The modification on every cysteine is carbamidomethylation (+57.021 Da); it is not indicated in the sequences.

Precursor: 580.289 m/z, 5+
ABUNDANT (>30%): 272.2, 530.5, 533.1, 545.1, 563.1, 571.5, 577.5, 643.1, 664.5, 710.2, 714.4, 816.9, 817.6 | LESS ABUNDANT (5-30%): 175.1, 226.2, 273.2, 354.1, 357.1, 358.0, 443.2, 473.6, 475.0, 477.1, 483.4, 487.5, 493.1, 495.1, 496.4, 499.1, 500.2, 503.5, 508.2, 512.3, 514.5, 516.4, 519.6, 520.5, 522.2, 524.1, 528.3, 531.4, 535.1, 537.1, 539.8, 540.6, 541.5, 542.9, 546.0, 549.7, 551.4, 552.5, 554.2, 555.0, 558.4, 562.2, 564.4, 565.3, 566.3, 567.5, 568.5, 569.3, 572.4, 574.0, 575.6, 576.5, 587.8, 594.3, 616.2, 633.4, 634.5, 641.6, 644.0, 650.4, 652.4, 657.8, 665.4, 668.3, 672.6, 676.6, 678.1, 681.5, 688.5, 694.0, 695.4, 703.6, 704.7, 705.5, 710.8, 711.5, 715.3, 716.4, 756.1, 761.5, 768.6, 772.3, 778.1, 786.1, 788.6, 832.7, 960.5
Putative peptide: MPGGPKPGGGPGM[Oxidation]GAPGGHPKPPHRGGGEPR
Chance of being right: 55%
Runners-up: M[Oxidation]PGGPKPGGGPGMGAPGGHPKPPHRGGGEPR - 40%
These differ only in where the modification sits.
From protein: Splicing factor, proline- and glutamine-rich (Sfpq, Q8VIJ6); Location: 204-234; Species: Mus musculus; Observed mass: 2896.409 Da
Fragment annotation (top candidate): y1 = 175.1, y2 = 272.2, y10(2+) = 530.5, y16(3+) = 545.1, b6 = 568.5, b15(2+) = 633.4, y12(2+) = 643.1, b9-18 = 761.5, y15(2+) = 768.6, y16(2+) = 816.9

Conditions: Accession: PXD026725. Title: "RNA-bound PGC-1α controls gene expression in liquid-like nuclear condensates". The origin of the sample is Mus musculus. Proteolytic enzyme: trypsin. Fragment m/z values are accurate only to about 0.5.